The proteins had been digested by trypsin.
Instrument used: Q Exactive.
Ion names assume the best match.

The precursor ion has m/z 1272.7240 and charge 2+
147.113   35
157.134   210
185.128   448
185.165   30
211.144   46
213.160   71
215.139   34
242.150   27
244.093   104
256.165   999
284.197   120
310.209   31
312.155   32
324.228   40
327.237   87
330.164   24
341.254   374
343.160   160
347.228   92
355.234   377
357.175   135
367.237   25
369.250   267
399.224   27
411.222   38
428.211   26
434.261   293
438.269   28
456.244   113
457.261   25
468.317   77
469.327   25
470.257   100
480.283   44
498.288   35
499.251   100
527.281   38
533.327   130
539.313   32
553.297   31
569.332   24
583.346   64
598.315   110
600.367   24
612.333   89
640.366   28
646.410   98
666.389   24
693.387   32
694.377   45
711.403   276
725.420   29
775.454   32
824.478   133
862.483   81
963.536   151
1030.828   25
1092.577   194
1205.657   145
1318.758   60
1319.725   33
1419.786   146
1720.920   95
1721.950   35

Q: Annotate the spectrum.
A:
m/z 147.113: y1 +K
m/z 347.228: y3 +SL
m/z 434.261: y4 +S
m/z 533.327: y5 +V
m/z 646.410: y6 +L
m/z 775.454: y7 +E
m/z 862.483: y8 +S
m/z 963.536: y9 +T
m/z 1092.577: y10 +E
m/z 1205.657: y11 +L
m/z 1318.758: y12 +L
m/z 1419.786: y13 +T
m/z 185.128: b2 +IA
m/z 256.165: b3 +A
m/z 369.250: b4 +I
m/z 468.317: b5 +V
m/z 583.346: b6 +D
m/z 711.403: b7 +Q
m/z 824.478: b8 +I
m/z 693.387: b7-H2O
m/z 694.377: b7-NH3
m/z 157.134: a2
m/z 341.254: a4
m/z 185.165: internal-IV-CO
m/z 213.160: internal-IV
m/z 215.139: internal-TL
m/z 242.150: internal-QI
m/z 244.093: internal-DQ
m/z 284.197: internal-AIV
m/z 312.155: internal-SEL-H2O
m/z 330.164: internal-SEL
m/z 343.160: internal-VDQ
m/z 355.234: internal-AAIV
m/z 357.175: internal-DQI
m/z 399.224: internal-AIVD
m/z 456.244: internal-IVDQ
m/z 457.261: internal-TLLE

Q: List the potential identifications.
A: {"IAAIVDQISTLTLLETSELVSSLK": 0.99}

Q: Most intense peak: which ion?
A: The peak at m/z 256.165 comes from b3, that is, the first 3 residues (IAA), charge 1+.

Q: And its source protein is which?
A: Large ribosomal subunit protein bL12m (mrpl12, Q7RYV0), residues 44 to 67.